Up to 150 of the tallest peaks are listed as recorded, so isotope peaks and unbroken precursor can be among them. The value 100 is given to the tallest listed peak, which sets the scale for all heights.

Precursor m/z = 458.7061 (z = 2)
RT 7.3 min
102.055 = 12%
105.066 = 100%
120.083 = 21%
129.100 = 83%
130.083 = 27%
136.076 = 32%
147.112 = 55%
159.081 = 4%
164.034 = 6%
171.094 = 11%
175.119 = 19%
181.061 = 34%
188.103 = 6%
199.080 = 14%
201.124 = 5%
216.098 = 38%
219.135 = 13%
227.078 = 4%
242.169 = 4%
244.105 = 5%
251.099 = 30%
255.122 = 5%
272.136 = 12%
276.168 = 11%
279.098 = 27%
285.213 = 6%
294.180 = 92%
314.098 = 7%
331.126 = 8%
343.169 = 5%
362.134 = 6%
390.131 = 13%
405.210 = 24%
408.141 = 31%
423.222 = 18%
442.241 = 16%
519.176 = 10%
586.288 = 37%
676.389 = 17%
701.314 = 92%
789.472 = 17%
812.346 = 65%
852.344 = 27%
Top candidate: SQDYEFK, probability 0.99
Molecular formula: C41H57N9O15
Calculated monoisotopic mass: 915.3974 Da
Backbone bonds with an ion: 5 of 6
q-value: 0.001
Measured neutral mass: 915.398 Da
Peptide ends: one end was not made by the enzyme
Order not fixed by the main ion series: S1-Q2
Labelled peaks:
* 147.11 = y1
* 294.18 = y2
* 423.22 = y3
* 586.29 = y4
* 701.31 = y5
* 216.10 = b2
* 331.13 = b3
* 276.17 = y2-H2O
* 405.21 = y3-H2O
* 812.35 = y6-NH3
* 314.10 = b3-NH3
* 188.10 = a2
* 279.10 = int DY
* 390.13 = int DYE-H2O
* 408.14 = int DYE
* 102.06 = imm. E
* 120.08 = imm. F
* 136.08 = imm. Y

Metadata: Digestion protease: trypsin.